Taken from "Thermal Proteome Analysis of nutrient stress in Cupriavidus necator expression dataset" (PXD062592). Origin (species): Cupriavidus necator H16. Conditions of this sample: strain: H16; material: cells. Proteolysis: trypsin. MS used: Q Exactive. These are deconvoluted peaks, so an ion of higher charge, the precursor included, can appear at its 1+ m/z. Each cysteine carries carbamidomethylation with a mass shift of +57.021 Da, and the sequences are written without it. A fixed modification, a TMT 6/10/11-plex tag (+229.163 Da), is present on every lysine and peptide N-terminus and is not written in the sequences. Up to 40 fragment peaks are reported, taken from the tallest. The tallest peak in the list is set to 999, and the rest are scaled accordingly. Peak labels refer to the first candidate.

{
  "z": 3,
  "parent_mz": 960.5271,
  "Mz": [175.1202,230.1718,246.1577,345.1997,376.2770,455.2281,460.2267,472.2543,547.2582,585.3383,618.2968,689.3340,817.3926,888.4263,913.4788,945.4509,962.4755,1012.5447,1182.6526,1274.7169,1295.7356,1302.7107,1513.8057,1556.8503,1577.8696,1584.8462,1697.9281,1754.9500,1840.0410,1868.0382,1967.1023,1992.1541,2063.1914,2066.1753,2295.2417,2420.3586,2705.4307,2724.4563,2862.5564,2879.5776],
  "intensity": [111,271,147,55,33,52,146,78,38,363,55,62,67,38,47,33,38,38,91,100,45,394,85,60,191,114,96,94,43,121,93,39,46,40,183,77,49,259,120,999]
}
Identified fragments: {"y1+": 175.1202, "whole tag": 230.1718, "y2+": 246.1577, "b1+": 345.1997, "y4-NH3+": 455.2281, "b2+": 460.2267, "y4+": 472.2543, "b3+": 547.2582, "y5+": 585.3383, "b4+": 618.2968, "b5+": 689.3340, "b6+": 817.3926, "b7+": 888.4263, "y8+": 913.4788, "b8+": 945.4509, "y9+": 1012.5447, "y11+": 1182.6526, "a9+": 1274.7169, "y12+": 1295.7356, "b9+": 1302.7107, "b11+": 1513.8057, "a12+": 1556.8503, "y15+": 1577.8696, "b12+": 1584.8462, "b13+": 1697.9281, "b14+": 1754.9500, "a15+": 1840.0410, "b15+": 1868.0382, "b16+": 1967.1023, "y17+": 1992.1541, "y18+": 2063.1914, "b17+": 2066.1753, "b19+": 2295.2417, "y22+": 2420.3586, "p+": 2879.5776}
Best hit: DDSAAQAGKPNALGLVVNDLPEAR (confidence 0.99)
Modified residues: only the fixed ones
Molecular formula: C118[13C]8H209N33[15N]2O41
Bonds covered: 20 of 23
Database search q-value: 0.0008
Species: Cupriavidus necator
Measured neutral mass: 2878.559 Da